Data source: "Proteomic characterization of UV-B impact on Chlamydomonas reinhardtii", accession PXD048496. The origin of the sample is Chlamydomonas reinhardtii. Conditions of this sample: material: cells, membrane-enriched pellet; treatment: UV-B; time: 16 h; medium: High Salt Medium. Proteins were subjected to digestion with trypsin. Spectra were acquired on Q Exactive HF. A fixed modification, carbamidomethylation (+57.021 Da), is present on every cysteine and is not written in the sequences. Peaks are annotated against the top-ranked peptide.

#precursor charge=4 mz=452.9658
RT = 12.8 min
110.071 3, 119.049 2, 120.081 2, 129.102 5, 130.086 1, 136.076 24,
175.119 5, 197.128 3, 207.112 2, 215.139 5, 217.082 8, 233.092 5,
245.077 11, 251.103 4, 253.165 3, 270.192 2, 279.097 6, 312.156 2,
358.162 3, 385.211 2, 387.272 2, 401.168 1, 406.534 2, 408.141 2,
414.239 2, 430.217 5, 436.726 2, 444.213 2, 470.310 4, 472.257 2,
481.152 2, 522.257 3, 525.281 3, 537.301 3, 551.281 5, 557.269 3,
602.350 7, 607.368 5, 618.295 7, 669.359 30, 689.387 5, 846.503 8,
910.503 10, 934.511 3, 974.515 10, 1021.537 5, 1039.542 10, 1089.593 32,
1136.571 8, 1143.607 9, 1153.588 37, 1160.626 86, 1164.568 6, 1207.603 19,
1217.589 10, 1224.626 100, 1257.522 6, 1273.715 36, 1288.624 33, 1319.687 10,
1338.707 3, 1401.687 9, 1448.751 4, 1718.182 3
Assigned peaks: {"110.071": "Imm-H", "136.076": "Imm-Y", "175.119": "y1", "251.103": "a2", "279.097": "b2", "387.272": "y3", "406.534": "y9+++", "408.141": "b3", "414.239": "y6++", "430.217": "y10+++", "470.310": "y4-CH4SO", "607.368": "y5-CH4SO", "910.503": "y7-CH4SO", "1039.542": "y8-CH4SO", "1153.588": "y9-CH4SO", "1217.589": "y9", "1224.626": "y10-CH4SO", "1257.522": "b10-H2O", "1288.624": "y10"}
ID: YDEIANEM(ox)RHM(ox)LVR
Estimated confidence: 99%
Modifications: oxidation on M8 and oxidation on M11
Chemical formula: C75H121N23O25S2
Precursor mass error: -0.2 ppm
Bonds covered: 7 of 13
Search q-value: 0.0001
Observed mass: 1807.834 Da
Residues whose order the peaks leave open: Y1-D2, N6-M8, R9-M11, L12-V13